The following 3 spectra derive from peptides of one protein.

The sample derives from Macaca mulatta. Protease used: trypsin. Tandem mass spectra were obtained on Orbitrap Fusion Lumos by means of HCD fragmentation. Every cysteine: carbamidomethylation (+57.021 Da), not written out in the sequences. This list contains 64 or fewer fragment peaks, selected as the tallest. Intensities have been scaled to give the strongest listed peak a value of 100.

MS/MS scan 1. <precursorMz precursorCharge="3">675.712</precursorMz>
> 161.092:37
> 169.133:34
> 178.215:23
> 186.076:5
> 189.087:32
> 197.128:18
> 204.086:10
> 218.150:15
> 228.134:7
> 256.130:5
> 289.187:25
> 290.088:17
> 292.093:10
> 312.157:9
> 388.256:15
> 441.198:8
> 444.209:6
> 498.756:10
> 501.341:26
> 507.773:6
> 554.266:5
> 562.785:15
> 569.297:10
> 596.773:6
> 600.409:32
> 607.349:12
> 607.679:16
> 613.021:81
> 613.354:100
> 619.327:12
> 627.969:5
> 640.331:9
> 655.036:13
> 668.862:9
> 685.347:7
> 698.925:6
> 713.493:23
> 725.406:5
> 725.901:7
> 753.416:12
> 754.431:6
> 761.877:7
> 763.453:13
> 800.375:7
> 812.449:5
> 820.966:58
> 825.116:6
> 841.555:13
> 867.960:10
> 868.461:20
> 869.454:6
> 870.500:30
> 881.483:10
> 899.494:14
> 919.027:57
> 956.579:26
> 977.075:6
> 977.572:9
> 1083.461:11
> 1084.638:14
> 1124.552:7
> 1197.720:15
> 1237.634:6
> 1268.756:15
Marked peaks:
y2 +AK 218.150
y3 +A 289.187
y4 +V 388.256
y5 +L 501.341
y6 +V 600.409
y7 +L 713.493
y8 +Q 841.555
y9 +D 956.579
y10 +Q 1084.638
y11 +L 1197.720
y12 +A 1268.756
y13++ +K 698.925
y14++ +E 763.453
y15++ +D 820.966
y16++ +V 870.500
y17++ +P 919.027
y17+++ 613.021
b2 +TS 189.087
y15-NH3++ 812.449
a2 161.092
int. PV-CO 169.133
int. PV 197.128
int. PVD 312.157
int. PVDE 441.198
int. DEKA 444.209
int. PVDEK 569.297
int. PVDEKA 640.331
y17+++ M+1 613.354
Candidate: TSPVDEKALQDQLVLVAAK (confidence 99%)

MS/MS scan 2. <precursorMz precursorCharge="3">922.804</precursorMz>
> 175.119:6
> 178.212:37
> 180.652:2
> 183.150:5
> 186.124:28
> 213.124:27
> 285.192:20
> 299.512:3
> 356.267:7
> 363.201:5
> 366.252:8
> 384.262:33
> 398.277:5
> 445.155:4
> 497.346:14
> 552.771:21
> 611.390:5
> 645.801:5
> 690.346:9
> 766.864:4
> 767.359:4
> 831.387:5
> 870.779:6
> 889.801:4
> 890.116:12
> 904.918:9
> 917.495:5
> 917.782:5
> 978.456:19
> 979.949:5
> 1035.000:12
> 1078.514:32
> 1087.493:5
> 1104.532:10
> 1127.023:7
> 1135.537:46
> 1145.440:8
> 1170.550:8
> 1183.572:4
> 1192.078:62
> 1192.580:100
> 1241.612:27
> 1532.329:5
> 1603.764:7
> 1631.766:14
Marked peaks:
y1 +R 175.119
y3 +ST 363.201
y6 +PTE 690.346
y9 +ERE 1104.532
y9++ 552.771
y11++ +AD 645.801
y13++ +LE 766.864
y14++ +E 831.387
y15++ +F 904.918
y16++ +F 978.456
y17++ +I 1035.000
y18++ +S 1078.514
y19++ +N 1135.537
y20++ +L 1192.078
y21++ +V 1241.612
y22+++ +K 870.779
b3 +VGK 285.192
b4 +V 384.262
b5 +L 497.346
b6 +N 611.390
y19-NH3++ 1127.023
y20-NH3++ 1183.572
b4-H2O 366.252
a4 356.267
int. GK 186.124
int. GKVL 398.277
int. EADE 445.155
y13++ M+1 767.359
y20++ M+1 1192.580
Candidate: VGKVLNSIFFELEADEREPTESTR (confidence 99%)

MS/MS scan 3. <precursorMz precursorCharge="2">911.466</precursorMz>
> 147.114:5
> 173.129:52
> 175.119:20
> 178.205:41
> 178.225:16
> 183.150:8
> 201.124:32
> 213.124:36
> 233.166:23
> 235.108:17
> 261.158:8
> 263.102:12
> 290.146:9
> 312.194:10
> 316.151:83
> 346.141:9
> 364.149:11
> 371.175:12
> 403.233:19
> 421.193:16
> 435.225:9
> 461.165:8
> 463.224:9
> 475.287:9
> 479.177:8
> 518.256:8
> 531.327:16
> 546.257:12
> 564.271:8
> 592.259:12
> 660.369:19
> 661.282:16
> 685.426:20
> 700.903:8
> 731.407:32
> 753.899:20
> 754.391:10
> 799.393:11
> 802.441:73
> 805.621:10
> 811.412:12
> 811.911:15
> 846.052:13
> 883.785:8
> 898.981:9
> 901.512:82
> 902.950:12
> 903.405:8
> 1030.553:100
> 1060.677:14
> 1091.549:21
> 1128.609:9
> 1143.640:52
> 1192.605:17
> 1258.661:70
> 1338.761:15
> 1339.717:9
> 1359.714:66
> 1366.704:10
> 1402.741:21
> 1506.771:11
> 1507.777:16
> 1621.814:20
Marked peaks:
y1 +R 175.119
y2 +D 290.146
y3 +I 403.233
y4 +K 531.327
y5 +E 660.369
y6 +A 731.407
y7 +A 802.441
y8 +V 901.512
y9 +E 1030.553
y10 +L 1143.640
y11 +D 1258.661
y12 +T 1359.714
y13 +F 1506.771
y13++ 753.899
y14 +D 1621.814
y14++ 811.412
b2 +SL 201.124
b3 +D 316.151
b4 +F 463.224
b5 +T 564.271
b5-H2O 546.257
b6-H2O 661.282
b8-H2O 903.405
a2 173.129
a4 435.225
p-NH3++ 902.950
int. DF-CO 235.108
int. DF 263.102
int. DFT-H2O 346.141
int. DFT 364.149
int. DFTD 479.177
y14++ M+1 811.911
y13 M+1 1507.777
Candidate: SLDFTDLEVAAEKIDR (confidence 99%)

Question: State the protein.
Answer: Angiotensinogen (AGT, G7MFR4).

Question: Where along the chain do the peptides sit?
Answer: TSPVDEKALQDQLVLVAAK (76-94), SLDFTDLEVAAEKIDR (238-253), VGKVLNSIFFELEADEREPTESTR (421-444).

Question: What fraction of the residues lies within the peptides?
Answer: 12% of the sequence (59 out of 485 residues).